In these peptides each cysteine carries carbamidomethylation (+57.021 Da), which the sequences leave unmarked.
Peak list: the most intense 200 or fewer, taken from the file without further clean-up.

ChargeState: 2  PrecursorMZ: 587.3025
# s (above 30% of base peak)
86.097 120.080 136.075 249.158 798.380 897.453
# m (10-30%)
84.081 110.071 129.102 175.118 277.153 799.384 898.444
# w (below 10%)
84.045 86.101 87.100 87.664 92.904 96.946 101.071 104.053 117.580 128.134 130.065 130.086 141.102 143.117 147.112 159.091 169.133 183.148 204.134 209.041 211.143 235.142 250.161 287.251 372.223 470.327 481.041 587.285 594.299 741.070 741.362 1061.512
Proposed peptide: IYVGFNTFGR (prob. 99%)
Elemental formula: C56H80N14O14
Calculated mass: 1172.5978 Da
Precursor mass error: -6.3 ppm
Explained intensity: 63%
Cleavages seen: 5 of 9
From protein: Cation efflux system protein CzcA (czcA, A0A0K2GDU9)
Fragment annotation: 86.097: imm(L/I) | 87.100: imm(L/I) isotope | 120.080: imm(F) | 136.075: imm(Y) | 175.118: y1+ | 249.158: a2+ | 250.161: a2+ isotope | 277.153: b2+ | 594.299: y5+ | 741.362: y6+ | 798.380: y7+ | 799.384: y7+ isotope | 897.453: y8+

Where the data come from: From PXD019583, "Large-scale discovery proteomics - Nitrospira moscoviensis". The analysed material came from Nitrospira moscoviensis. Digest: trypsin. What were the spectra measured on? Q Exactive.